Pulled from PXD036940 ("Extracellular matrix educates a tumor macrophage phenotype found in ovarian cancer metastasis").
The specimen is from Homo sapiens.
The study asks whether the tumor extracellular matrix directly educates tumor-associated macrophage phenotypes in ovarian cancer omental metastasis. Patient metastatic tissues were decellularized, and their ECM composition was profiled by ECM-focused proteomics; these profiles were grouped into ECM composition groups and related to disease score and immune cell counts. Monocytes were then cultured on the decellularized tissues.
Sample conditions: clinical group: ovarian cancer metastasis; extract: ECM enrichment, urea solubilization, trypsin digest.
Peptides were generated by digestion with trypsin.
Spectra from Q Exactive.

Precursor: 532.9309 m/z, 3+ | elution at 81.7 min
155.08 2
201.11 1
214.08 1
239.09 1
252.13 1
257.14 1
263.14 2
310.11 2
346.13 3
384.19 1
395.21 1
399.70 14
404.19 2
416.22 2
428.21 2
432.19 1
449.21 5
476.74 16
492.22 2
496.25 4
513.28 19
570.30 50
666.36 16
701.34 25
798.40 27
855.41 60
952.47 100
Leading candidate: (carb)-STGGISVPGPMGPSGPR [high, 85%]
PTMs: carbamylation on the N-terminus
Bond coverage: 8 of 16
Protein match: Collagen alpha-1(I) chain (COL1A1, P02452)
Organism: Homo sapiens
Observed mass: 1595.771 Da
Order taken from the database: S1-G4, I5-V7, S14-R17
Ion assignments: 155.08 int(PG); 214.08 b2-H2O+; 252.13 int(PGP); 257.14 y5++; 346.13 b4+; 399.70 y8++; 416.22 y4+; 428.21 y9++; 476.74 y10++; 496.25 y5-NH3+; 513.28 y5+; 570.30 y6+; 701.34 y7+; 798.40 y8+; 855.41 y9+; 952.47 y10+